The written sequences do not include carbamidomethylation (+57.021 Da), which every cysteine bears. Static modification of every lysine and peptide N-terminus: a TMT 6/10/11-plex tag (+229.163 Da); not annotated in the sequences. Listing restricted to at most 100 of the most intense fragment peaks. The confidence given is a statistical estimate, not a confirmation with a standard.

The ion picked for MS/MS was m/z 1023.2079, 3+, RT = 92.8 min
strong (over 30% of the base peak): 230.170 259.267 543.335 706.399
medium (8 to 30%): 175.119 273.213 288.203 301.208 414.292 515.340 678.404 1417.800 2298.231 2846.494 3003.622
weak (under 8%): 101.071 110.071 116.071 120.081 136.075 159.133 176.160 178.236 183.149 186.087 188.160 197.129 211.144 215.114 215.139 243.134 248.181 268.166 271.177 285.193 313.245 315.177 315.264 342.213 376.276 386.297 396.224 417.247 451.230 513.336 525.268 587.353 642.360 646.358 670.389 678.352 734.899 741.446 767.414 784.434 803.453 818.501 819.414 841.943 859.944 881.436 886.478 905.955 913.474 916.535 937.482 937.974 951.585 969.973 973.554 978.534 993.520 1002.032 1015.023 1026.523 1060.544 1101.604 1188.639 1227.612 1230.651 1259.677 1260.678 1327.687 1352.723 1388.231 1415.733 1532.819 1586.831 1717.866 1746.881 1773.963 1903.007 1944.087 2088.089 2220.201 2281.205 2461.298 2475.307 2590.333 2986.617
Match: ALEYPLGQELQDKFENM[Oxidation]GIEIR, 99%
Modified residues: oxidation on M17; Theoretical neutral mass: 3066.6102 Da; Mass error: -2.7 ppm; Matched intensity: 55%; Species: Bacillus subtilis
Assigned peaks:
175.119,y_1+ +R
288.203,y_2+ +I
417.247,y_3+ +E
587.353,y_5+ +GI
301.208,b_1+ +A
414.292,b_2+ +L
543.335,b_3+ +E
706.399,b_4+ +Y
803.453,b_5+ +P
916.535,b_6+ +L
973.554,b_7+ +G
1230.651,b_9+ +QE
1586.831,b_12+ +LQD
1944.087,b_13+ +K
2220.201,b_15+ +FE
271.177,y_2-NH3+
670.389,y_6-CH4SO+
784.434,y_7-CH4SO+
913.474,y_8-CH4SO+
1060.544,y_9-CH4SO+
1417.800,y_10-CH4SO+
1773.963,y_13-CH4SO+
1903.007,y_14-CH4SO+
2088.089,y_16-CH4SO+
2298.231,y_18-CH4SO+
2461.298,y_19-CH4SO+
2590.333,y_20-CH4SO+
273.213,a_1+
386.297,a_2+
515.340,a_3+
678.404,a_4+
268.166,int PLG
396.224,int PLGQ
525.268,int PLGQE
101.071,imm Q
120.081,imm F
136.075,imm Y
230.170,tag ion

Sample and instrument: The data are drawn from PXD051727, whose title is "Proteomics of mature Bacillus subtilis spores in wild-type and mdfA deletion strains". Material from Bacillus subtilis PY79 was analysed. Experimental condition: strain: PY79; material: mature spores; extract: high pH reversed-phase peptide fraction; fraction: 5. The proteins had been digested by trypsin. Which instrument? Orbitrap Fusion.